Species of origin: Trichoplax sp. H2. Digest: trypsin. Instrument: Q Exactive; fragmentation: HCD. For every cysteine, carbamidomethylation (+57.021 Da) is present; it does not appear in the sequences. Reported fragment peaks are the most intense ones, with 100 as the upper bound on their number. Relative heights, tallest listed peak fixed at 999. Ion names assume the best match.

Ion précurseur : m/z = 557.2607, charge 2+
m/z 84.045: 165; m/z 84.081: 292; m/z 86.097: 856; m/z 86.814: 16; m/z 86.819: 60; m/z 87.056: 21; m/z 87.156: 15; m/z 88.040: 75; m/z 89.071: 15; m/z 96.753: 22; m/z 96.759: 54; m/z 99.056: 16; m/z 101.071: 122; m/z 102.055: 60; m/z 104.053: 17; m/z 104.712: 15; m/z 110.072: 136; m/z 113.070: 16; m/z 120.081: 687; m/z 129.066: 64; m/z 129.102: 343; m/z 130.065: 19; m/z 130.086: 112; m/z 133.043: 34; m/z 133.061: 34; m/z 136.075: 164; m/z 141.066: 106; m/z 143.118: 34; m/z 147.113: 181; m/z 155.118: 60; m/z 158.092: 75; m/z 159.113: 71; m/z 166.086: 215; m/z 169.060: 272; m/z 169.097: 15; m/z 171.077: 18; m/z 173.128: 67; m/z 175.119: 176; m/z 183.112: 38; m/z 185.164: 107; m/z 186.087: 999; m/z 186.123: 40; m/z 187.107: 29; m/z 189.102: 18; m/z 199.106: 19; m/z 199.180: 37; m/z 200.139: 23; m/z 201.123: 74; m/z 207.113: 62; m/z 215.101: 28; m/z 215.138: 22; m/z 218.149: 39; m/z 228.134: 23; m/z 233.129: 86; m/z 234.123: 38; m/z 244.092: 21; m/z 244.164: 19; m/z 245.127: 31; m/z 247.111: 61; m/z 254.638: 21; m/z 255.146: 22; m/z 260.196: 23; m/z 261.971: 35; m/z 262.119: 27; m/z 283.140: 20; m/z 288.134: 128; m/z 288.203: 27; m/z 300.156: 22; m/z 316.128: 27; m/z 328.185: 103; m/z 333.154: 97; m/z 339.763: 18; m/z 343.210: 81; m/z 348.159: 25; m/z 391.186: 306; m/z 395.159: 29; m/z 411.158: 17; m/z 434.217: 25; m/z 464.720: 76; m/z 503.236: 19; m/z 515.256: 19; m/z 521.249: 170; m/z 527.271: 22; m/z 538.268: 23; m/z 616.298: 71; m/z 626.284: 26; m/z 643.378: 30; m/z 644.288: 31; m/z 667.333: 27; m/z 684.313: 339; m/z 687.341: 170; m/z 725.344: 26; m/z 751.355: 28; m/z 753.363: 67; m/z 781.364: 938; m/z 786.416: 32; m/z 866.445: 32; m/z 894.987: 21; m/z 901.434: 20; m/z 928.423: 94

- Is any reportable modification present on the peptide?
  None.

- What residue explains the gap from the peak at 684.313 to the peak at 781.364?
  Gap of 97.051 observed, consistent with residue mass 97.053 for proline (P).

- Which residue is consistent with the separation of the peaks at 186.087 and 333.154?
  Here the gap is 147.067, a match for phenylalanine (F) with its residue mass of 147.068.

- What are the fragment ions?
  175.119 = y1 | 434.217 = y3 | 521.249 = y4 | 684.313 = y5 | 781.364 = y6 | 391.186 = y6^2+ | 464.720 = y7^2+ | 186.087 = b2 | 333.154 = b3 | 503.236 = y4-H2O | 169.060 = b2-NH3 | 316.128 = b3-NH3 | 158.092 = a2 | 234.123 = internal NF-CO | 245.127 = internal FP | 262.119 = internal NF | 87.056 = immonium N | 120.081 = immonium F | 133.043 = immonium C(cam) | 136.075 = immonium Y

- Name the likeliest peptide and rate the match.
  1) ANFPYSCVR (prob. 0.99)

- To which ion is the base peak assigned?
  m/z 186.087, ion b2, the first 2 residues (AN), charge 1+.